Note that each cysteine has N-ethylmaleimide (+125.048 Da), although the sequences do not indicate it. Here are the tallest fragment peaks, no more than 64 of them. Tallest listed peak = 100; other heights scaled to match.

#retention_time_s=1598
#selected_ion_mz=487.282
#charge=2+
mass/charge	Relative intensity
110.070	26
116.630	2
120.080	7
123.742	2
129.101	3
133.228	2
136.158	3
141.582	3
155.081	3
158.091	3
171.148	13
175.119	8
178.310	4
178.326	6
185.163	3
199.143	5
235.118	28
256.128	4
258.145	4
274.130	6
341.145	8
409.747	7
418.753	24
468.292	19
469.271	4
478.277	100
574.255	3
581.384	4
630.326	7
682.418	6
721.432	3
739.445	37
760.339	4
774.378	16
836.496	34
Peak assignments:
| m/z | ion |
|---|---|
| 175.12 | y1 +R |
| 468.29 | y4 +PPV |
| 682.42 | y6 +TL |
| 739.45 | y7 +G |
| 836.50 | y8 +P |
| 418.75 | y8++ |
| 235.12 | b2 +HP |
| 158.09 | y1-NH3 |
| 721.43 | y7-H2O |
| 409.75 | y8-H2O++ |
| 274.13 | b3-H2O |
| 478.28 | precursor-H2O++ |
| 155.08 | int(PG) |
| 256.13 | int(PGT) |
| 110.07 | immonium H |
Proposed peptide: HPGTLPPVR (0.99)
Share of listed intensity explained: 75%
Precursor neutral mass: 972.549 Da
Order taken from the database: T4-L5, P6-V8

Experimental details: Species in the dataset: Yarrowia lipolytica and Rhodotorula toruloides. Digestion: trypsin. MS/MS fragmentation: HCD.